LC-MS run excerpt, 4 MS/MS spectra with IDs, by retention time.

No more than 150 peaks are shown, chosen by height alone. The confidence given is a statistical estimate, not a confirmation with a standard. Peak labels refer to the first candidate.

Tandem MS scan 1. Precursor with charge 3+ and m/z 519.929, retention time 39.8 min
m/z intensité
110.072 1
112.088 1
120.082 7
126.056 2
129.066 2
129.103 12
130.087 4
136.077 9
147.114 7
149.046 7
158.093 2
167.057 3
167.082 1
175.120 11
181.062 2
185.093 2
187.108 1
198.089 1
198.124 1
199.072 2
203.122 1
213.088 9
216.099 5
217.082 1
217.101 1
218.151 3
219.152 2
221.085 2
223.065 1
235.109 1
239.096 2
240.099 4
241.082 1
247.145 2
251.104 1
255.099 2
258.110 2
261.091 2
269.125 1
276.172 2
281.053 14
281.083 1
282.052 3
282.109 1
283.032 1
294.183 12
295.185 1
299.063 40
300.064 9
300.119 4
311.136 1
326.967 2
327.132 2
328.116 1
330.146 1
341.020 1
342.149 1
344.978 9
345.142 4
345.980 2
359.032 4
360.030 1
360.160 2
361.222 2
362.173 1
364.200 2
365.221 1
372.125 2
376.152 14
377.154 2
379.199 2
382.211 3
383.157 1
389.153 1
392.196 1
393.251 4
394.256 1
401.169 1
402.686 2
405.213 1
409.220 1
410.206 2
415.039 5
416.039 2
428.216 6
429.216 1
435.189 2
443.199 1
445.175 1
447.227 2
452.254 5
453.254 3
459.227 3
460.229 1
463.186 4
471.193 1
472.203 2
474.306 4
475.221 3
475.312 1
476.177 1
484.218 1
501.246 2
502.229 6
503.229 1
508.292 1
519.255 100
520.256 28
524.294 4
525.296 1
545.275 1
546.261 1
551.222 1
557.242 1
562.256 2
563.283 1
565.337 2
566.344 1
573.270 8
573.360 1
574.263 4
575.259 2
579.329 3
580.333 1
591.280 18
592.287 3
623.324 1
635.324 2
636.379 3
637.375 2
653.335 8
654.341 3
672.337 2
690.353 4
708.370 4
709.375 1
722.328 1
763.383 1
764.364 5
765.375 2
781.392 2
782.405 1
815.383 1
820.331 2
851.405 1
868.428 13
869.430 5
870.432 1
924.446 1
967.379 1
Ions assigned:
120.082 Imm-F
129.103 y1-H2O
130.087 y1-NH3
136.077 Imm-Y
147.114 y1
198.124 b2-H2O
276.172 y2-H2O
282.109 int SPD-H2O
294.183 y2
295.185 y2 iso1
300.119 int SPD
327.132 int SQE-H2O
342.149 int EMV-H2O
345.142 int SQE
360.160 int EMV
376.152 int PDY
377.154 int PDY iso1
389.153 int QEM
393.251 y3
394.256 y3 iso1
410.206 b4-H2O
428.216 b4
429.216 b4 iso1
463.186 int SPDY
475.221 int PDYV
524.294 y4
525.296 y4 iso1
562.256 int PDYVS
563.283 a5
573.270 b5-H2O
574.263 b10-H2O^2
591.280 b5
592.287 b5 iso1
635.324 y5-H2O
653.335 y5
654.341 y5 iso1
672.337 b6-H2O
690.353 b6
763.383 y6-H2O
764.364 y6-NH3
781.392 y6
851.405 y7-NH3
868.428 y7
869.430 y7 iso1
870.432 y7 iso2
Peptide matches:
- KSPDYVSQEMVFK | 99%
Modified residues: none

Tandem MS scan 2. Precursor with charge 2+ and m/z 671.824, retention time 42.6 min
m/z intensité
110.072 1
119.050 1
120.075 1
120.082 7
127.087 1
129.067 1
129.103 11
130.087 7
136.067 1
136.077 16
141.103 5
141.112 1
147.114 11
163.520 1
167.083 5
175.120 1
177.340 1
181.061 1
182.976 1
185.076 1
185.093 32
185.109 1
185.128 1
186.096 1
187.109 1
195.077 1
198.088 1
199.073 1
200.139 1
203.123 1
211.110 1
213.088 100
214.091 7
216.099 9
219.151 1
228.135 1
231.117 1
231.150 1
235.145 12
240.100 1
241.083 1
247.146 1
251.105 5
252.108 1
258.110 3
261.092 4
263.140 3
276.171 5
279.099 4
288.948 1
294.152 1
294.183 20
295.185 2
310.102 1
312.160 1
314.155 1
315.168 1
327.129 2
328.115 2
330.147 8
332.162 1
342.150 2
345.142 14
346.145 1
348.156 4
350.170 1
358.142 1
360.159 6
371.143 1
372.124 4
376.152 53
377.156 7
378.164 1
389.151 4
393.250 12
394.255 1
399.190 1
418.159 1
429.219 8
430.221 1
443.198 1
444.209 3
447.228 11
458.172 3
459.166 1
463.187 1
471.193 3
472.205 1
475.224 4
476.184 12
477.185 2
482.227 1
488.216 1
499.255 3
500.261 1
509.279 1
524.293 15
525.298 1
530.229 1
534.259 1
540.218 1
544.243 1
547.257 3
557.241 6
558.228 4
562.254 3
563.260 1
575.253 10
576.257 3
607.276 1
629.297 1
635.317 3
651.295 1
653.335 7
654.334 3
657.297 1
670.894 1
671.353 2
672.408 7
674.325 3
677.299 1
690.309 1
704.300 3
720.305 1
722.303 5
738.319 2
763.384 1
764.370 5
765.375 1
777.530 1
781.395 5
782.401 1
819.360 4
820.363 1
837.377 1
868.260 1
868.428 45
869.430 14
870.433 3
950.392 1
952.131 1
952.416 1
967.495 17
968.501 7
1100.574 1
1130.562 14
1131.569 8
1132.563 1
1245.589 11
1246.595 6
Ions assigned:
120.082 Imm-F
129.103 y1-H2O
130.087 y1-NH3
136.077 Imm-Y
147.114 y1
185.093 a2
186.096 a2 iso1
187.109 int VS
195.077 b2-H2O
198.088 int SQ-H2O
203.123 int MV-CO
213.088 b2
214.091 b2 iso1
216.099 int SQ
219.151 int VF-CO
231.117 int MV
235.145 int YV-CO
240.100 int QE-H2O
247.146 int VF
251.105 int DY-CO
252.108 int DY-CO iso1
258.110 int QE
261.092 int EM
263.140 int YV
276.171 y2-H2O
279.099 int DY
294.183 y2
295.185 y2 iso1
315.168 int VSQ
327.129 int SQE-H2O
342.150 int EMV-H2O
345.142 int SQE
346.145 int SQE iso1
348.156 a3
358.142 b3-H2O
360.159 int EMV
371.143 int QEM-H2O
376.152 b3
377.156 b3 iso1
389.151 int QEM
393.250 y3
394.255 y3 iso1
444.209 int VSQE
447.228 a4
475.224 b4
476.184 int SQEM
477.185 int SQEM iso1
488.216 int QEMV
524.293 y4
525.298 y4 iso1
534.259 a5
544.243 b5-H2O
562.254 b5
563.260 b5 iso1
653.335 y5
654.334 y5 iso1
690.309 b6
763.384 y6-H2O
764.370 y6-NH3
765.375 y6-NH3 iso1
781.395 y6
782.401 y6 iso1
819.360 b7
820.363 b7 iso1
868.428 y7
869.430 y7 iso1
870.433 y7 iso2
950.392 b8
967.495 y8
968.501 y8 iso1
1130.562 y9
1131.569 y9 iso1
1132.563 y9 iso2
1245.589 y10
1246.595 y10 iso1
Peptide matches:
- PDYVSQEMVFK | 99%
Modified residues: none

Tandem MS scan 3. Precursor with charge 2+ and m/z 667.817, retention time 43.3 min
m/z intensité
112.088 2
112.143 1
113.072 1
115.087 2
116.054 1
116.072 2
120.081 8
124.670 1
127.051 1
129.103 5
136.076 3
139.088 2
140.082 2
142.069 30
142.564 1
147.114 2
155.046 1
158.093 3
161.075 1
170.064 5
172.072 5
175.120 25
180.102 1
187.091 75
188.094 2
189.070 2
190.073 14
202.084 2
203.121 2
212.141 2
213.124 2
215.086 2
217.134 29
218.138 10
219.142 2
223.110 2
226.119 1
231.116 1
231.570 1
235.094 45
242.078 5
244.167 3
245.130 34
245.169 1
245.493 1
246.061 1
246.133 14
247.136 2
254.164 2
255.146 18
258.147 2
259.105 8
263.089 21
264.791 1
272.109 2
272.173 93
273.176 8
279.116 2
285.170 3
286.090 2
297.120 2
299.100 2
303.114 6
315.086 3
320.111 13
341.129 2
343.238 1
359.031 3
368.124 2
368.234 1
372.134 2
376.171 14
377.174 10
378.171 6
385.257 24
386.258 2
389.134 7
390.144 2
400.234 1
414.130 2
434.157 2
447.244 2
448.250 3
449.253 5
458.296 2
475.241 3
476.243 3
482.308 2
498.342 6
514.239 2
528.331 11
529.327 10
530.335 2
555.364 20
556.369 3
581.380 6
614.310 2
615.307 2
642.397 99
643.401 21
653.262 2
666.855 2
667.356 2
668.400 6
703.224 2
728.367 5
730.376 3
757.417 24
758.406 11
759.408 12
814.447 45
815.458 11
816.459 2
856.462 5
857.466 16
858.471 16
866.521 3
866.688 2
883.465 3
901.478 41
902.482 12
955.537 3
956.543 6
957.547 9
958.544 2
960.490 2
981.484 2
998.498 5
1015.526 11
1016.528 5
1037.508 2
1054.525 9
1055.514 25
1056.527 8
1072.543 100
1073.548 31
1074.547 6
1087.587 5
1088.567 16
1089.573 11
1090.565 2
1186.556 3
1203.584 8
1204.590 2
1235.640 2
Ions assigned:
112.088 Imm-R-NH3
158.093 y1-NH3
161.075 int MG-CO
172.072 int GN
175.120 y1
189.070 int MG
202.084 int NS
235.094 a2
254.164 y2-H2O
255.146 y2-NH3
258.147 int SGL
259.105 int GNS
263.089 b2
272.173 y2
273.176 y2 iso1
303.114 int MGN
320.111 b3
368.234 y3-NH3
385.257 y3
386.258 y3 iso1
390.144 int MGNS
434.157 b4
498.342 y4
555.364 y5
556.369 y5 iso1
642.397 y6
643.401 y6 iso1
757.417 y7
814.447 y8
883.465 y9-H2O
901.478 y9
902.482 y9 iso1
998.498 y10-NH3
1015.526 y10
1016.528 y10 iso1
1054.525 y11-H2O
1055.514 y11-NH3
1072.543 y11
1073.548 y11 iso1
1074.547 y11 iso2
1186.556 y12-NH3
1203.584 y12
1204.590 y12 iso1
Peptide matches:
- MMGNSGDSGLIPR | 99%
Modified residues: none

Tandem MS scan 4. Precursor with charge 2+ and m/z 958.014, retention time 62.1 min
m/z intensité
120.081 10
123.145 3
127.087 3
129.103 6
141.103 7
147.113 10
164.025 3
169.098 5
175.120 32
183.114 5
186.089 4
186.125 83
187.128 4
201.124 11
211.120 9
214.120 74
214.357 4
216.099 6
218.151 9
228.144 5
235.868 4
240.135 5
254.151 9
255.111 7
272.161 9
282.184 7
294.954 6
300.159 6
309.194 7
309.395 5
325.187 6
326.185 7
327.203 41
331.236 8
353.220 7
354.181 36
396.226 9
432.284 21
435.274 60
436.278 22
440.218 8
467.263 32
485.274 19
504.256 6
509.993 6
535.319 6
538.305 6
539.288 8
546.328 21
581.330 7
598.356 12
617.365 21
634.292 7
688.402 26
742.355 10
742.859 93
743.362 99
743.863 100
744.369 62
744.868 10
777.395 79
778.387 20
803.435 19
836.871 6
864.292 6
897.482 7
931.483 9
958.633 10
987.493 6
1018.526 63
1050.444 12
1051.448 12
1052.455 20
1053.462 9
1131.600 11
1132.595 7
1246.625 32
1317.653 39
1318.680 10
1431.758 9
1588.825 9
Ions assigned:
129.103 y1-H2O
147.113 y1
186.089 int AN
186.125 a2
187.128 a2 iso1
201.124 y2-NH3
214.120 b2
216.099 int SQ
218.151 y2
254.151 int ISA-H2O
272.161 int ISA
300.159 int LAD
309.194 b3-H2O
327.203 b3
331.236 y3
396.226 b4-H2O
432.284 y4
467.263 b5-H2O
485.274 b5
546.328 y5
581.330 b6-NH3
598.356 b6
617.365 y6
688.402 y7
803.435 y8
931.483 y9
1018.526 y10
1131.600 y11
1132.595 y11 iso1
1246.625 y12
1588.825 y16
Peptide matches:
- NVISALADLSQDAANTLAK | 99%
Modified residues: none

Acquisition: Sample: Homo sapiens. The spectra were recorded with HCD fragmentation.